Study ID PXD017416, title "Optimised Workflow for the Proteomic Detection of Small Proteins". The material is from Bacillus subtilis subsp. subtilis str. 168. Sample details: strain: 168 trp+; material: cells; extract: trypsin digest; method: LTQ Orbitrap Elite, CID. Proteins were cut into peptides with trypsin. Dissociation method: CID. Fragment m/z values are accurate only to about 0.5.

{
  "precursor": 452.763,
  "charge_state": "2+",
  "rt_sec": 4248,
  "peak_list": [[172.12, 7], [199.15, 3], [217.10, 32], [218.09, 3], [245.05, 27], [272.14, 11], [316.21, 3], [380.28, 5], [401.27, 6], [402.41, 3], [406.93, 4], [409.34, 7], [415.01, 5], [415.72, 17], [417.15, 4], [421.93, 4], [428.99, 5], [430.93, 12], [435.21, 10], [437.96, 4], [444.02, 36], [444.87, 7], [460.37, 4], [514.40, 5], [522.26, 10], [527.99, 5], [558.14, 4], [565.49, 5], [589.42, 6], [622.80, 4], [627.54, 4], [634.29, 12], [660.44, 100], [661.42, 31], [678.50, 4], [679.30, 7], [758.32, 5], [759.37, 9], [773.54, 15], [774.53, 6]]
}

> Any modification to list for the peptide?
No.

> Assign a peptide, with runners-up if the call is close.
MLAELSIK
Match probability: 99%

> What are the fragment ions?
- 660.44: y6
- 444.02: parent-H2O(2+)
- 217.10: a2
- 661.42: y6 isotope
- 245.05: b2
- 773.54: y7
- 589.42: y5
- 774.53: y7 isotope
- 758.32: b7
- 558.14: b5
- 460.37: y4
- 316.21: b3

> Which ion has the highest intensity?
Ion: y6. m/z: 660.44. Corresponds to the last 6 residues (AELSIK), charge 1+.

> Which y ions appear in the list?
y4, y5, y6 and y7.

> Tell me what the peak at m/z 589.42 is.
m/z 589.42 = y5; the last 5 residues (ELSIK), charge 1+.

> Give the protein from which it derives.
DNA repair protein RecN (recN, P17894), residues 1 to 8.